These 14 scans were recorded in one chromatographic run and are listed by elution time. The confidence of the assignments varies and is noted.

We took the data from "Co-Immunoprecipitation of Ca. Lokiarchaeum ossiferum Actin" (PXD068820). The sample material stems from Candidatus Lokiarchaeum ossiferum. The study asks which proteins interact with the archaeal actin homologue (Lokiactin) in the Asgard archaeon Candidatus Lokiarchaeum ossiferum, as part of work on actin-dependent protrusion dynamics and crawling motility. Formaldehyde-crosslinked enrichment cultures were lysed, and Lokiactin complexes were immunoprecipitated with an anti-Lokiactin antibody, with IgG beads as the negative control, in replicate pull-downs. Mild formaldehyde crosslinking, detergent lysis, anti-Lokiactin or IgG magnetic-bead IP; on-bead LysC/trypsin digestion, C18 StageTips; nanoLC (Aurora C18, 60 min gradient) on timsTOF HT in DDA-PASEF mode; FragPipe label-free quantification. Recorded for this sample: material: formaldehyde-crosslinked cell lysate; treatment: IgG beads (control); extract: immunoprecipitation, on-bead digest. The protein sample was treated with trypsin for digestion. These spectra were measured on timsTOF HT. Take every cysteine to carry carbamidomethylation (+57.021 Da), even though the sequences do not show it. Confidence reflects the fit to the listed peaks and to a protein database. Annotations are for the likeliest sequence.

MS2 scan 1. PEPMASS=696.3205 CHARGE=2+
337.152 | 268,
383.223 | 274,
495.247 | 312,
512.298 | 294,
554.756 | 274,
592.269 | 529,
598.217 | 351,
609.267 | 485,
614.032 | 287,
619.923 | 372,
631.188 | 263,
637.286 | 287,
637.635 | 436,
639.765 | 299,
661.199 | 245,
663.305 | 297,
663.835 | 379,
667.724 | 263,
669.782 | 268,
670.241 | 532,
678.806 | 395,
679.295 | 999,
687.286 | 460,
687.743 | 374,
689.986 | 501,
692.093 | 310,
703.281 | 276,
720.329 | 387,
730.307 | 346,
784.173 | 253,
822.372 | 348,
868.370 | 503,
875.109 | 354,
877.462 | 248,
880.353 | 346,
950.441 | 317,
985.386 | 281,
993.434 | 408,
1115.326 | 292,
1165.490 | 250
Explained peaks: y5 = 592.269 | y6 +Q = 720.329 | y7 +C = 880.353 | y8 +L = 993.434 | b5-17 = 495.247 | b9-17 = 985.386
Top candidate: LNGNLCQDSNTR
Certainty: high

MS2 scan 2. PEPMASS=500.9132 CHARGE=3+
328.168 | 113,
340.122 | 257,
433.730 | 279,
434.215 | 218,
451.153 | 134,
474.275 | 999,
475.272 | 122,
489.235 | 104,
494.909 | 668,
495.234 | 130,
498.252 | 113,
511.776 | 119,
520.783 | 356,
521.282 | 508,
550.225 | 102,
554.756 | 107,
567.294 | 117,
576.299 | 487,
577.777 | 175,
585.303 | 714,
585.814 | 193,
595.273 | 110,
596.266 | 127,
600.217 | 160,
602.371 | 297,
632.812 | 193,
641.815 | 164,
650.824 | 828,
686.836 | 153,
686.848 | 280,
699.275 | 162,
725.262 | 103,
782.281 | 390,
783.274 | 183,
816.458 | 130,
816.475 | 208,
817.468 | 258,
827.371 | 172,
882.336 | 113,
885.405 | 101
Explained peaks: y4 = 474.275 | y5 +K = 602.371 | y9^2 = 520.783 | y10^2 +E = 585.303 | y11^2 +M = 650.824 | y11^3 = 434.215 | y9-18^2 = 511.776 | y10-18^2 = 576.299 | y11-18^2 = 641.815 | b7-18 = 782.281 | p-18^3 = 494.909 | p-17^3 = 495.234 | internal PMV = 328.168
Top candidate: EAMESHDVKPMVK
Certainty: very high

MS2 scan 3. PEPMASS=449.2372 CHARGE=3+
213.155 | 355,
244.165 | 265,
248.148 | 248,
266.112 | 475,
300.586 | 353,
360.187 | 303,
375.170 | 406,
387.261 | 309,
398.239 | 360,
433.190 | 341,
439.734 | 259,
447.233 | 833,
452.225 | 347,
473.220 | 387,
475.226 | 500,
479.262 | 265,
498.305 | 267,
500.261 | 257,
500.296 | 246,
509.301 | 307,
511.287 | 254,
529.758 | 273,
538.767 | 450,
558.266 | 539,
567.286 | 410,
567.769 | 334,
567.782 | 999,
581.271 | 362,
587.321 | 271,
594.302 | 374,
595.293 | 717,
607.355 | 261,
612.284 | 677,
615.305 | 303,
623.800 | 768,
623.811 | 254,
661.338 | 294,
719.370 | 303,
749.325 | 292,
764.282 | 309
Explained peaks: y4 = 475.226 | y5 +H = 612.284 | y6^2 +H = 375.170 | y9^2 +LVD = 538.767 | y10^2 +G = 567.286 | y11^2 +L = 623.811 | y8-18^2 = 473.220 | y9-18^2 = 529.758 | y10-18^2 = 558.266 | y11-17^2 = 615.305
Top candidate: VLGLVDHHGNER
Certainty: very high

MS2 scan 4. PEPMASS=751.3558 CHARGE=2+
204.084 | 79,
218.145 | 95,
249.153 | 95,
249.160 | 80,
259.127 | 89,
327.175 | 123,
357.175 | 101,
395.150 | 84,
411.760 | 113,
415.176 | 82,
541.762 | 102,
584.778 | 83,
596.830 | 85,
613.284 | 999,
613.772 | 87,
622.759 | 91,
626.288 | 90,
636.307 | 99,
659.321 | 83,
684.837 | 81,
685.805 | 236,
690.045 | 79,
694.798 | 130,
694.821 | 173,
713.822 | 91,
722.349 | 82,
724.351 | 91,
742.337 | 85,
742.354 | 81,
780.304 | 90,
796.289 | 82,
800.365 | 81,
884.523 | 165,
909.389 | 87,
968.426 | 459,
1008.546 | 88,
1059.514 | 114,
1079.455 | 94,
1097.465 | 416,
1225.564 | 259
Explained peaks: y6 = 724.351 | y8 +DE = 968.426 | y9 +E = 1097.465 | y10 +K = 1225.564 | y10^2 = 613.284 | y11^2 +Y = 694.821 | y9-18 = 1079.455 | y11-18^2 = 685.805 | a2 = 249.160 | p-18^2 = 742.354
Top candidate: LYKEDEYDLDAK
Certainty: high

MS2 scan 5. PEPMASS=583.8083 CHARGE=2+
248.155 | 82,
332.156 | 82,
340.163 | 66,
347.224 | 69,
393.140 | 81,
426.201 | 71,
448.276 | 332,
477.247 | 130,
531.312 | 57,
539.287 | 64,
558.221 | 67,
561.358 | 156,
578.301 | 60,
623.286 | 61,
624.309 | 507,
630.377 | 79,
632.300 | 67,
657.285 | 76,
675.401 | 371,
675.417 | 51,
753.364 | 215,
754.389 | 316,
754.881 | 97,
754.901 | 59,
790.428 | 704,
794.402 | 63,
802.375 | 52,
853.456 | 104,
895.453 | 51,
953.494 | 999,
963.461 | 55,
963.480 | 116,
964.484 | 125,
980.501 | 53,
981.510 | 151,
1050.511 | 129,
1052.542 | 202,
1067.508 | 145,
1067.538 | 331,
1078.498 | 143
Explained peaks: y3 +VTK = 347.224 | y4 +T = 448.276 | y5 +I = 561.358 | y6 +N = 675.401 | y7 +D = 790.428 | y8 +Y = 953.494 | y8^2 = 477.247 | y9 +N = 1067.538 | y9-17 = 1050.511 | b7-18 = 802.375 | internal NYD = 393.140
Top candidate: VNYDNITVTK
Certainty: very high

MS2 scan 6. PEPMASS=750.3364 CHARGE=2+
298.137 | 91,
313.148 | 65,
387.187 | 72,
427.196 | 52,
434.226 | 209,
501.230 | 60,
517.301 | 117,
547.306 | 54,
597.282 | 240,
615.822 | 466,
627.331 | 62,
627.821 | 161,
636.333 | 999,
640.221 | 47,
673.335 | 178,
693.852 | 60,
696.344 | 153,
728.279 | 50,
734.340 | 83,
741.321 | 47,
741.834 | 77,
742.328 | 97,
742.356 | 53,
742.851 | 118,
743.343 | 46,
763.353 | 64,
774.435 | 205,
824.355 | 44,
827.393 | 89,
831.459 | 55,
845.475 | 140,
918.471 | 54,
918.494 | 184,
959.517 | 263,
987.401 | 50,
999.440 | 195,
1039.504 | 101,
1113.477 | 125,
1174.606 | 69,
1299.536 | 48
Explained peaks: y4 = 597.282 | y5 +V = 696.344 | y6 +M = 827.393 | y8 +GD = 999.440 | y9 +N = 1113.477 | y11 +DA = 1299.536 | b4 = 387.187 | b5 +N = 501.230 | b3-18 = 298.137 | p-18^2 = 741.321
Top candidate: VTDANGDMVCYVR
Certainty: very high

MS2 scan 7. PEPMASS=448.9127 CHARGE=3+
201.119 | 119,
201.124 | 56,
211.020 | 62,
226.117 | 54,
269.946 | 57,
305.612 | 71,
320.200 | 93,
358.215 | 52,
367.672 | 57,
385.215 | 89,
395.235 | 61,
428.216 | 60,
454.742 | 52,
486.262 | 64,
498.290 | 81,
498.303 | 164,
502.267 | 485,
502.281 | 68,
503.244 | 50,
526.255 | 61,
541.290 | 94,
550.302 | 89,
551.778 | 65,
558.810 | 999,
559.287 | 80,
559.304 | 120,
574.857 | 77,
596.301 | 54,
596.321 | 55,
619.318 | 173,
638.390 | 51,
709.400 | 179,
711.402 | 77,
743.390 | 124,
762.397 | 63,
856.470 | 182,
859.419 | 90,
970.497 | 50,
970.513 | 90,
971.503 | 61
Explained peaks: y5 = 619.318 | y6^2 +D = 367.672 | y8^2 +LR = 502.267 | y9^2 +L = 558.810 | y9-17^2 = 550.302 | b6-17 = 709.400 | a2 = 201.124 | internal LLRD = 498.303
Top candidate: DLLLRDPNFNK
Certainty: high

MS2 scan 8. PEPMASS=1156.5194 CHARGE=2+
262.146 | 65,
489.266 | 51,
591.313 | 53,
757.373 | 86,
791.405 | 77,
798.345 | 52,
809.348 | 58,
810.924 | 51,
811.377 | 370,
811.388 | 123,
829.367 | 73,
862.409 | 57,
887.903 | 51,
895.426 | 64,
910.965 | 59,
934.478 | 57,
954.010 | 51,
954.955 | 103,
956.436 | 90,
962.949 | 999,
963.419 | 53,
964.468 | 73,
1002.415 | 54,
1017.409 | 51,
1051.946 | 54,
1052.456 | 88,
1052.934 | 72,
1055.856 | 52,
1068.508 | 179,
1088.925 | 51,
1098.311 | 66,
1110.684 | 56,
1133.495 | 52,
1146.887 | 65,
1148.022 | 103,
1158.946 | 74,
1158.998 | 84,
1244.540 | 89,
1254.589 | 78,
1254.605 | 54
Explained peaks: y6 = 757.373 | y9 +PDV = 1068.508 | b8 = 829.367 | b12 = 1244.540 | p-17^2 = 1148.022
Top candidate: LADADDDITEANPDVTGNYFR
Certainty: low

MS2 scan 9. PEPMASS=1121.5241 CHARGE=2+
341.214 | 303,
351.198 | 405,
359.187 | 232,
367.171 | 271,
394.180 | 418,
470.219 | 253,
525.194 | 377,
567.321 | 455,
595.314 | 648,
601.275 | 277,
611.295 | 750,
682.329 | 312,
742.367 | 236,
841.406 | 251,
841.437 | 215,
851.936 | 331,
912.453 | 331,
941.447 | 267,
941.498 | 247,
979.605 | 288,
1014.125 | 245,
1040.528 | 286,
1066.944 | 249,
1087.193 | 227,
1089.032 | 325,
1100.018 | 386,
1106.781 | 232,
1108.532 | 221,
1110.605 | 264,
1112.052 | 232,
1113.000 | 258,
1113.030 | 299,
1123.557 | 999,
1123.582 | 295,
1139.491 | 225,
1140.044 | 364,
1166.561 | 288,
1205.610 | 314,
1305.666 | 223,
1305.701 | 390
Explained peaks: y3 +FGK = 351.198 | y5 +PF = 595.314 | y8 +ETS = 912.453 | y16^2 = 941.447 | b6 = 611.295 | b7 +A = 682.329 | p-17^2 = 1113.000
Top candidate: AGMTHIAYIEDQETSPFFGK
Certainty: high

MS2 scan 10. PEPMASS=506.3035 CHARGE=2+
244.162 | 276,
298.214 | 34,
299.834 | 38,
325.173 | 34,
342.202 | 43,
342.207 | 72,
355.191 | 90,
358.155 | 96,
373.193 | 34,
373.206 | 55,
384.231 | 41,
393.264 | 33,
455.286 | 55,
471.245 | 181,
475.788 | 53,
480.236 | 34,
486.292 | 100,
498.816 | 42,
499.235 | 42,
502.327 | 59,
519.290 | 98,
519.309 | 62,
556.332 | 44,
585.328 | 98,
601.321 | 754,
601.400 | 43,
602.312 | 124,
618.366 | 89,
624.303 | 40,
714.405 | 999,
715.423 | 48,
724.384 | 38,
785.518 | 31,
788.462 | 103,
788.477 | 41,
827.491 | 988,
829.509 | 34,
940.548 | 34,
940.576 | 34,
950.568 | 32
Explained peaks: y2 +PK = 244.162 | y3 +E = 373.206 | y4 +L = 486.292 | y5 +D = 601.321 | y6 +I = 714.405 | y7 +L = 827.491 | y8 +L = 940.576 | b3 +ALL = 298.214 | internal LID = 342.202 | internal LLID = 455.286 | internal IDLE = 471.245
Top candidate: ALLIDLEPK
Certainty: very high

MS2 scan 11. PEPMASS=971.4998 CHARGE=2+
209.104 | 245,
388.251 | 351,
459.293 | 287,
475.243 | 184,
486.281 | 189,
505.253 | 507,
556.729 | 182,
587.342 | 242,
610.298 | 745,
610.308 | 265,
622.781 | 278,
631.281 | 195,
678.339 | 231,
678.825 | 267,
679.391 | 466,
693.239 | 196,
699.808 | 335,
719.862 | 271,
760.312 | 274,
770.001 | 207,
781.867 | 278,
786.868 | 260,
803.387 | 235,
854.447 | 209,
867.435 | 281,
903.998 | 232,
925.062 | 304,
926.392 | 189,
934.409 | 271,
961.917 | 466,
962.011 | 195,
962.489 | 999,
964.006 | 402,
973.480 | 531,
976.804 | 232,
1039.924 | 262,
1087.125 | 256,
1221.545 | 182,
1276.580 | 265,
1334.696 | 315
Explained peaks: y4 = 388.251 | y5 +A = 459.293 | y6 +Q = 587.342 | y17^2 = 867.435 | b2 +HA = 209.104 | b7 = 610.298 | b6-18 = 505.253 | p-18^2 = 962.489
Top candidate: HAGGSLSPQEFMIQAIGAK
Certainty: high

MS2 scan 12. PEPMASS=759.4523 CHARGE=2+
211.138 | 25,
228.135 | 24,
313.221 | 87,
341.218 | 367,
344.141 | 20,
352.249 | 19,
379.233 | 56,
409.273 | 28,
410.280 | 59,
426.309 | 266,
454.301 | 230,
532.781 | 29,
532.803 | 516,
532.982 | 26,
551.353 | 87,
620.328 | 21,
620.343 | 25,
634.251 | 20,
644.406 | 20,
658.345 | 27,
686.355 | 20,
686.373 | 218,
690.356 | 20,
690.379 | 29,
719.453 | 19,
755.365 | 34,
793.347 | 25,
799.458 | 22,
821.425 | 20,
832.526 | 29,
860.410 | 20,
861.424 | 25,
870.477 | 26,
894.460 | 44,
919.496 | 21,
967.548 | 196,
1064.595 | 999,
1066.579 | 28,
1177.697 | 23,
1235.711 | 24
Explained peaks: y6 = 686.373 | y7 +I = 799.458 | y8 +A = 870.477 | y9 +P = 967.548 | y10 +P = 1064.595 | y10^2 = 532.803 | y11 +L = 1177.697 | b4 = 341.218 | b5 +L = 454.301 | b6 +P = 551.353 | b8 +PA = 719.453 | b9 +I = 832.526 | a4 = 313.221 | a5 = 426.309 | internal GIG = 228.135 | internal LPPA = 379.233
Top candidate: LGIGLPPAIPVDEVK
Certainty: high

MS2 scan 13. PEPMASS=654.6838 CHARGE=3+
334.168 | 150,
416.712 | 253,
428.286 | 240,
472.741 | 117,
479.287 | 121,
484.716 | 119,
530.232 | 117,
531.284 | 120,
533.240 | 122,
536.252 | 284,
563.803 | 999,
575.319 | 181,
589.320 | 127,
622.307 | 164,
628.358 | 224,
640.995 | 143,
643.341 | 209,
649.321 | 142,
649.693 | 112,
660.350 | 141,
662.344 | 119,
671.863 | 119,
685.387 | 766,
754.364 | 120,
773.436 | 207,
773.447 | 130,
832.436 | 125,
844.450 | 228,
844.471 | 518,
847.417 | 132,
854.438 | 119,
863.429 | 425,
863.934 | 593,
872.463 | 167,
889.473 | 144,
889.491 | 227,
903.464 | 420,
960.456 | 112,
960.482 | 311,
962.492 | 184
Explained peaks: y4 = 428.286 | y6 +AE = 628.358 | y7 +G = 685.387 | y8 +M[Oxidation] = 832.436 | y8^2 = 416.712 | y9 +A = 903.464 | y10 +G = 960.482 | y13^2 +FVI = 660.350 | b6 = 643.341 | b8 +FV = 889.473 | b8-17 = 872.463
Top candidate: NTLINSFVIGAM[Oxidation]GAEPALK
Certainty: high

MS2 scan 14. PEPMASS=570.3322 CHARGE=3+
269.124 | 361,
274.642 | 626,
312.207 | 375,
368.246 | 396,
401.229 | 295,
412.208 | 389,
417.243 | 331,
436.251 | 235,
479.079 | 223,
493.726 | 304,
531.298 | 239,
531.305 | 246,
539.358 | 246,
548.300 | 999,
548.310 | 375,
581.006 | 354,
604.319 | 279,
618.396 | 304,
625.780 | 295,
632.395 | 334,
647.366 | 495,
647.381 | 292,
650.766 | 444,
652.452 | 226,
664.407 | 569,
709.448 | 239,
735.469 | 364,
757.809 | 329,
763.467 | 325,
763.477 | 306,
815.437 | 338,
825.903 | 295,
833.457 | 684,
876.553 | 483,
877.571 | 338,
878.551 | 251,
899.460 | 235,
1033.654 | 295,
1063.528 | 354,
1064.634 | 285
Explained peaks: y6 = 548.300 | y7 +V = 647.366 | y8 +W = 833.457 | b6 = 664.407 | b7 +V = 763.467 | b8 +I = 876.553 | y8-18 = 815.437 | b4-18 = 436.251 | b6-17 = 647.381 | a7 = 735.469
Top candidate: [Gln->pyro-Glu]-QITKPLVIWVTGTAAK
Certainty: high